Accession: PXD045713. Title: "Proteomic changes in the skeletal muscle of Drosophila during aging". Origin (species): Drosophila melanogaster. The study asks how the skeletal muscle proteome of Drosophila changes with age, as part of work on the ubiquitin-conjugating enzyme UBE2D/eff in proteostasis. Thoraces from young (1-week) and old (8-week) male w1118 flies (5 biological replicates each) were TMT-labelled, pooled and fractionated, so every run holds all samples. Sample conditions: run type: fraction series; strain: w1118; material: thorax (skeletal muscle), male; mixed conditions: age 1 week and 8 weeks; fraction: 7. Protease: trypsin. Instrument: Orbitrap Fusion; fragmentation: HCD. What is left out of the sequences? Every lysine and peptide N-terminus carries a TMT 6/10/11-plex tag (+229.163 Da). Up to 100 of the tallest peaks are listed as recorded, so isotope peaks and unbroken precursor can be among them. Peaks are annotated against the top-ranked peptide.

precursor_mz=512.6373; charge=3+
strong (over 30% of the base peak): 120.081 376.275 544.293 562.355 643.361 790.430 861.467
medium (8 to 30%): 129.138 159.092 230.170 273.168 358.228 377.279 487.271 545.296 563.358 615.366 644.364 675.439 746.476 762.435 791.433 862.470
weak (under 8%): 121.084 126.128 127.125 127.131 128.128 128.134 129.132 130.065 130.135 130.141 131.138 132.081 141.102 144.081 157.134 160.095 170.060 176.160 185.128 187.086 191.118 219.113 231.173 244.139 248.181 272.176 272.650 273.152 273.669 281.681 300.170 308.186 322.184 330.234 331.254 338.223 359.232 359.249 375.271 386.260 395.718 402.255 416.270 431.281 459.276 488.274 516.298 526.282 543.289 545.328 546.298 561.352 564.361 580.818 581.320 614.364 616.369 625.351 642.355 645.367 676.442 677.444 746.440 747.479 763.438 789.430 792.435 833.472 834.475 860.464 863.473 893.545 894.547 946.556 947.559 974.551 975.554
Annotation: imm. F 120.081, imm. F 13C 121.084, reporter ion 126.128, reporter ion 127.125, reporter ion 127.131, reporter ion 128.128, reporter ion 128.134, reporter ion 129.132, reporter ion 129.138, reporter ion 130.135, reporter ion 130.141, reporter ion 131.138, int. AL-28 157.134, imm. W 159.092, imm. W 13C 160.095, int. AL 185.128, int. FA-28 191.118, int. FA 219.113, intact tag 230.170, intact tag 13C 231.173, int. LW-28 272.176, y2-17^2+ 273.168, y2-17^2+ 13C 273.669, y2^2+ 281.681, int. LW 300.170, a1 330.234, y3^2+ 338.223, b1 358.228, b1 13C 359.232, y1-17 359.249, y1 376.275, y1 13C 377.279, a2 459.276, b2 487.271, b2 13C 488.274, a3 516.298, b3-18 526.282, b3 544.293, b3 13C 545.296, y2-17 545.328, b3 13C2 546.298, y2 562.355, y2 13C 563.358, y2 13C2 564.361, a4 615.366, a4 13C 616.369, b4-18 625.351, b4 643.361, b4 13C 644.364, b4 13C2 645.367, y3 675.439, y3 13C 676.442, y3 13C2 677.444, y4 746.476, y4 13C 747.479, a5 762.435, a5 13C 763.438, b5 790.430, b5 13C 791.433, b5 13C2 792.435, a6 833.472, a6 13C 834.475, b6 861.467, b6 13C 862.470, b6 13C2 863.473, y5 893.545, y5 13C 894.547, a7 946.556, a7 13C 947.559, b7 974.551, b7 13C 975.554
Sequence: QEGVFALWK
Estimated probability: 99%
Close rivals: none found
Modifications: only the fixed ones | Elemental formula: C68[13C]8H116N14[15N]2O17 | Theoretical neutral mass: 1534.8913 Da | Error: -0.8 ppm | Matched intensity: 95% | Protein: Mitochondrial 2-oxoglutarate/malate carrier protein (Dmel\CG1907, Q9VAJ9) | Taxon: Drosophila melanogaster | Residues the ladder does not order: none